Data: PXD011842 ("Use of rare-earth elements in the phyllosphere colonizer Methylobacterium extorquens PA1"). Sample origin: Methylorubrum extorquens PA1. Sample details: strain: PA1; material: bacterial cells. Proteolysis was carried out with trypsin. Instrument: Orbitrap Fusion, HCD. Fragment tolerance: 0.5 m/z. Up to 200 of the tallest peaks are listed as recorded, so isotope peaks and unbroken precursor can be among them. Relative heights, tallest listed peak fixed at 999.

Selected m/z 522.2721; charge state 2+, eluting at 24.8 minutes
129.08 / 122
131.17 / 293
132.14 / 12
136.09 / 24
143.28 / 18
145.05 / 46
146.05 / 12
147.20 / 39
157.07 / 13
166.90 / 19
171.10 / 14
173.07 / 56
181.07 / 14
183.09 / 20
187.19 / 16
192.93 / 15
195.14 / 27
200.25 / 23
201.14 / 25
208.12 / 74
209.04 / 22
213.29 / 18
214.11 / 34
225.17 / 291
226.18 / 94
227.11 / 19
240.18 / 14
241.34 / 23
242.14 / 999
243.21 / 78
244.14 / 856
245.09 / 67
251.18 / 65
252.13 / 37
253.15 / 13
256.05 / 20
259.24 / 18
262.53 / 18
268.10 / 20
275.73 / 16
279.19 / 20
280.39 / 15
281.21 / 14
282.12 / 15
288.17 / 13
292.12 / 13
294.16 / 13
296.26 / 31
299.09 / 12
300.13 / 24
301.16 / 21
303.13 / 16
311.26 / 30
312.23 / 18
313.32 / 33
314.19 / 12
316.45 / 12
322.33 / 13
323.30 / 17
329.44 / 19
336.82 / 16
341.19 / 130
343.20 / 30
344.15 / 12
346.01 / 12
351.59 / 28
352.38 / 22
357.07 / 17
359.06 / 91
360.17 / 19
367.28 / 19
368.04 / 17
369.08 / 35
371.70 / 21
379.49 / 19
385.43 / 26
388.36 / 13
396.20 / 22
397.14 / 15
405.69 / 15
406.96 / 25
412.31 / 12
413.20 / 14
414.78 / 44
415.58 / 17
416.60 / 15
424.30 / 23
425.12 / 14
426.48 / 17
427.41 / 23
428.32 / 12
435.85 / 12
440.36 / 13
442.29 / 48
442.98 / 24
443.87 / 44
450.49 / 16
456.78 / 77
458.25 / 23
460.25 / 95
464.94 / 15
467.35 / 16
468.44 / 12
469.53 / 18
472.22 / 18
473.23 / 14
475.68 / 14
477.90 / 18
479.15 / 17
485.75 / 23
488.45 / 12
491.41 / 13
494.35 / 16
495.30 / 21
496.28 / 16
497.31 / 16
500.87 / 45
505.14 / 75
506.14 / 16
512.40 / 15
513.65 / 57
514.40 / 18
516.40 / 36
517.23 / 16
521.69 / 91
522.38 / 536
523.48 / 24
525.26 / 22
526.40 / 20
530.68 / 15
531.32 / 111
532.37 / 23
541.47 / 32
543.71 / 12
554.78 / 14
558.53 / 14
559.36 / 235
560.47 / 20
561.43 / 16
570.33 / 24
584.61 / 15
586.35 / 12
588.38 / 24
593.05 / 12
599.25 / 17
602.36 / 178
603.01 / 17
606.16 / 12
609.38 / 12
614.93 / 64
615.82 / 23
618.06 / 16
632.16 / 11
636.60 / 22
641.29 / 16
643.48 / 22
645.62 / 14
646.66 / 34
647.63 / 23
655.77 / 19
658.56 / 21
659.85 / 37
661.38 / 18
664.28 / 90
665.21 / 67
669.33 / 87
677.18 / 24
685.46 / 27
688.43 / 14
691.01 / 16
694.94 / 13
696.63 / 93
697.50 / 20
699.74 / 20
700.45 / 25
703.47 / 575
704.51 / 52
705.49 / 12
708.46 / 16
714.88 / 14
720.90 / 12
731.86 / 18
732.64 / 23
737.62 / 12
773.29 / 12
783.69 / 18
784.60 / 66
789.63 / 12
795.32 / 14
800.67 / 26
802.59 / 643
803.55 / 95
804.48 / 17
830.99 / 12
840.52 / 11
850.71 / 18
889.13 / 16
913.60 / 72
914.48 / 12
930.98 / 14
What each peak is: 147.20 y1, 244.14 y2, 359.06 y3, 531.32 y5, 602.36 y6, 703.47 y7, 802.59 y8, 242.14 b2, 341.19 b3, 442.29 b4, 570.33 b6, 129.08 y1-H2O, 225.17 b2-NH3, 424.30 b4-H2O, 495.30 b5-H2O, 214.11 a2, 313.32 a3, 360.17 y3 isotope, 532.37 y5 isotope, 704.51 y7 isotope, 803.55 y8 isotope
Possible identities:
* LQVTAGDDPK	99%
Modified residues: none
Chemical formula: C44H74N12O17
Calculated monoisotopic mass: 1042.5295 Da
Precursor error: +0.2 ppm
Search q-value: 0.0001
Precursor neutral mass: 1042.530 Da
Order taken from the database: L1-Q2